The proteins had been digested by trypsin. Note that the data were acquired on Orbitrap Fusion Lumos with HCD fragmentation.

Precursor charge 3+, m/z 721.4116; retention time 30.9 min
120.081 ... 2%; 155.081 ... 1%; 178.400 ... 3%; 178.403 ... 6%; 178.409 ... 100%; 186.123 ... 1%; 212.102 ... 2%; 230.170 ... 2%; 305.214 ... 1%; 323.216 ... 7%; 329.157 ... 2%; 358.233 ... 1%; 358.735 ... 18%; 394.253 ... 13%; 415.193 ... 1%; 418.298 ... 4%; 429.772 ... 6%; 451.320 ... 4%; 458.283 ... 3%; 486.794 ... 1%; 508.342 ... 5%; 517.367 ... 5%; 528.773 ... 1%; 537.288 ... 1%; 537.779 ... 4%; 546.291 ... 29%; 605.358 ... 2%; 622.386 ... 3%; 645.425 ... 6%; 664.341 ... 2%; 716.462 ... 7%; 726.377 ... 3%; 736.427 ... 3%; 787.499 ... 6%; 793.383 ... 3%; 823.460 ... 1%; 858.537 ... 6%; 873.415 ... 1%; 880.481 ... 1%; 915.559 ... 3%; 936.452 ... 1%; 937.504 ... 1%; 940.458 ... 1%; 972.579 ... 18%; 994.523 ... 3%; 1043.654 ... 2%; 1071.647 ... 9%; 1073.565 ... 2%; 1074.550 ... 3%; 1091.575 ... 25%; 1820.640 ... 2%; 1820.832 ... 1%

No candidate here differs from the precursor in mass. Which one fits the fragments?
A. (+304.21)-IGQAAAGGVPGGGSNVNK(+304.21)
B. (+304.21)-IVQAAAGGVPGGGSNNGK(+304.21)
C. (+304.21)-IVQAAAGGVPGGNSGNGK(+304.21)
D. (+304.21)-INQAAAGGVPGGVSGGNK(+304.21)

Answer: B

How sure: 0.99
Fragment ions: 155.081 (internal PG); 212.102 (internal PGG); 305.214 (whole tag); 418.298 (b(1)); 451.320 (y(1)); 508.342 (y(2)); 517.367 (b(2)); 537.288 (y(9)-H2O++); 537.779 (y(9)-NH3++); 546.291 (y(9)++); 605.358 (y(3)-NH3); 622.386 (y(3)); 645.425 (b(3)); 716.462 (b(4)); 736.427 (y(4)); 787.499 (b(5)); 823.460 (y(5)); 858.537 (b(6)); 880.481 (y(6)); 915.559 (b(7)); 937.504 (y(7)); 972.579 (b(8)); 994.523 (y(8)); 1043.654 (a(9)); 1071.647 (b(9)); 1073.565 (y(9)-H2O); 1074.550 (y(9)-NH3); 1091.575 (y(9))